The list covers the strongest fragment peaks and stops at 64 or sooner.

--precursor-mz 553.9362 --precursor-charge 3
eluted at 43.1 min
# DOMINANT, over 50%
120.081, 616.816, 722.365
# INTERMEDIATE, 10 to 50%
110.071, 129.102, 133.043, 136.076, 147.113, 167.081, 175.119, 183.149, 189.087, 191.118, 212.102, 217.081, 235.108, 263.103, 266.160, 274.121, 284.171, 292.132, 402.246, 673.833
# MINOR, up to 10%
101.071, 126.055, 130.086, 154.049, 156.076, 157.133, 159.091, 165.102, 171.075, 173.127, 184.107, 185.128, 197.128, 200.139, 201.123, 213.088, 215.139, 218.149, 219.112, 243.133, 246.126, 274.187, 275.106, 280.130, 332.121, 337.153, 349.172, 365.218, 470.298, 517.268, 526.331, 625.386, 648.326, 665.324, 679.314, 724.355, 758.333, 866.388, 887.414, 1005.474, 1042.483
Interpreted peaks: 175.119 = y1 | 402.246 = y3 | 517.268 = y4 | 866.388 = y7 | 616.816 = y10²⁺ | 673.833 = y11²⁺ | 722.365 = y12²⁺ | 217.081 = b2 | 665.324 = y11-NH3²⁺ | 189.087 = a2
Assignment: SEPNPLRSMMDNIR
Estimated probability: 99%
Modifications: none
Error: -0.1 ppm
Observed mass: 1658.787 Da
Stretches of unproven order: S1-E2, P5-R7, S8-M10, N12-I13

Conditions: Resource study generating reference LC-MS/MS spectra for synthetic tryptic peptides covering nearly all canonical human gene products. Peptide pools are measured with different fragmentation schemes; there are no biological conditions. Sample conditions: run type: standard. Precursor fragmentation: HCD. The peptides are synthetic standards.